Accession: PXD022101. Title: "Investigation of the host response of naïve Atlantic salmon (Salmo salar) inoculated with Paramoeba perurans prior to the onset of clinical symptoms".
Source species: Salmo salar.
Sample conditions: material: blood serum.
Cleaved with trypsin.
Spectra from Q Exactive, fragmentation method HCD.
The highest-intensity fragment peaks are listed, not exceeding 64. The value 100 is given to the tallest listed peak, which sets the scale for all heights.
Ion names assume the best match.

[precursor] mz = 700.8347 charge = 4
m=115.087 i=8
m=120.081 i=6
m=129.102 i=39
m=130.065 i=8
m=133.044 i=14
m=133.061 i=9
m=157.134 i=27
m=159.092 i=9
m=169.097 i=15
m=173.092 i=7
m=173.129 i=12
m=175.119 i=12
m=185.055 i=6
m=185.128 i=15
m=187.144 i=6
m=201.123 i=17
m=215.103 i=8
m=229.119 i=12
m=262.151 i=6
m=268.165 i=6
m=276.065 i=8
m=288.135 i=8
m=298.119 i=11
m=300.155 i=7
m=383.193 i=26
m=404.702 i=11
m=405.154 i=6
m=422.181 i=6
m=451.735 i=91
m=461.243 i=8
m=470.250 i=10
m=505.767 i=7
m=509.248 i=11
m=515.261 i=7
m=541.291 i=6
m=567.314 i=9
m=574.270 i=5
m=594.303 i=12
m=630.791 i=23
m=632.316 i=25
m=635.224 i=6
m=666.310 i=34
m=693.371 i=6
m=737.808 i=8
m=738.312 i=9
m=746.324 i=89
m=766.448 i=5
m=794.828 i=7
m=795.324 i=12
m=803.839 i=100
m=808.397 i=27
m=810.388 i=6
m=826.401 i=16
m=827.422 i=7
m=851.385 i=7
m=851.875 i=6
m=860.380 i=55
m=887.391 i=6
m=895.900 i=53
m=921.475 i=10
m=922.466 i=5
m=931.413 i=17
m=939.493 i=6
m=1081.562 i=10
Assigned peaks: 175.119 -> y1, 262.151 -> y2, 422.181 -> y3, 632.316 -> y5, 451.735 -> y7++, 509.248 -> y8++, 630.791 -> y10++, 666.310 -> y11++, 746.324 -> y12++, 803.839 -> y13++, 860.380 -> y14++, 895.900 -> y15++, 931.413 -> y16++, 826.401 -> b7, 939.493 -> b8, 470.250 -> b8++, 505.767 -> b9++, 1081.562 -> b10, 541.291 -> b10++, 405.154 -> y3-NH3, 737.808 -> y12-NH3++, 794.828 -> y13-H2O++, 795.324 -> y13-NH3++, 851.875 -> y14-NH3++, 887.391 -> y15-NH3++, 298.119 -> b2-H2O, 594.303 -> b5-H2O, 693.371 -> b6-H2O, 808.397 -> b7-H2O, 404.702 -> b7-H2O++, 921.475 -> b8-H2O, 922.466 -> b8-NH3, 461.243 -> b8-H2O++, 288.135 -> a2, 157.134 -> int. LA-CO, 169.097 -> int. PA, 185.128 -> int. LA, 201.123 -> int. DL-CO, 215.103 -> int. VD, 229.119 -> int. DL, 268.165 -> int. PAV, 276.065 -> int. DC[Carbamidomethyl], 300.155 -> int. DLA, 383.193 -> int. PAVD, 567.314 -> int. PAVDLA, 133.044 -> Imm-C(cam), 159.092 -> Imm-W, 738.312 -> y12-NH3++ 13C
Interpretation: EWKPAVDLAAIDC[Carbamidomethyl]ANEDNRPIC[Carbamidomethyl]SR 99%
Mods: carbamidomethylation on C13 and carbamidomethylation on C22
Theoretical neutral mass: 2799.3068 Da
Precursor error: +1.0 ppm
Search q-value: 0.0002
Source protein: Sulfhydryl oxidase (LOC106584316, A0A1S3PBL0)
Neutral mass: 2799.310 Da